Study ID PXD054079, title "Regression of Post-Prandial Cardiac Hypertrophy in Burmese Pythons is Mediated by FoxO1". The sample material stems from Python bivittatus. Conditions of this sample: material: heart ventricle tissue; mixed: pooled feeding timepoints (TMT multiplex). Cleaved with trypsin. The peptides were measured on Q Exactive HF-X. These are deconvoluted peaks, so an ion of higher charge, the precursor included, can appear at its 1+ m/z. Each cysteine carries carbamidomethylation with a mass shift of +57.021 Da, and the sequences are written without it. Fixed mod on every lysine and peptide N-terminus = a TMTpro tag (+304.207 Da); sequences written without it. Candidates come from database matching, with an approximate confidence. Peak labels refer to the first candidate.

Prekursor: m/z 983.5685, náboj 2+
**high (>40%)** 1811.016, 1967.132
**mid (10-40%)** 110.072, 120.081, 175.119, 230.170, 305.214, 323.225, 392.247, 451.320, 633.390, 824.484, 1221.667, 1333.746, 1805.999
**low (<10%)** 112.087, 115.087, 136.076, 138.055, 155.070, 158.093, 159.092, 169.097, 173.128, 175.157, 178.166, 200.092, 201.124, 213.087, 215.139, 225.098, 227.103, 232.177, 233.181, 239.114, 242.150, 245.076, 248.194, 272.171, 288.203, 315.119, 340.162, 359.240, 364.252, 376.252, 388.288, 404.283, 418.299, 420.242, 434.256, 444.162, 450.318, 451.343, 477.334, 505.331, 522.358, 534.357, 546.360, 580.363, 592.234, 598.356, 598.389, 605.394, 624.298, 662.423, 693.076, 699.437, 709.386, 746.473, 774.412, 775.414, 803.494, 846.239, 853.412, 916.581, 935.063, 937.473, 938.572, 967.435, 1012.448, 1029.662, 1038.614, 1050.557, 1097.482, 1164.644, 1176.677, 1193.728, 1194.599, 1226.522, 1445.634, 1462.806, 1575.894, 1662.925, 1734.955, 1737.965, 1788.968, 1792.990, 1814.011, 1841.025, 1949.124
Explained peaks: y1 175.119; y2 288.203; y3 359.240; y7 774.412; y8 937.473; y9 1050.557; y12 1333.746; b1 392.247; b2 505.331; b3 633.390; b4 746.473; b5 803.494; b6 916.581; b7 1029.662; y1-NH3 158.093; a1 364.252; a2 477.334; a3 605.394; Imm-R-NH3 112.087; Imm-Y 136.076; cleaved tag 305.214
Rank 1: SLQLGILYSAQEALR - 0.99
Modified residues: only the fixed ones
Share of listed intensity explained: 21%
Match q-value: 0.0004
Protein: Enoyl-CoA delta isomerase 1, mitochondrial (ECI1, A0A9F2R561)
Location: 120-134
Protein's organism: Python bivittatus
Measured neutral mass: 1965.122 Da
Stretches of unproven order: S9-E12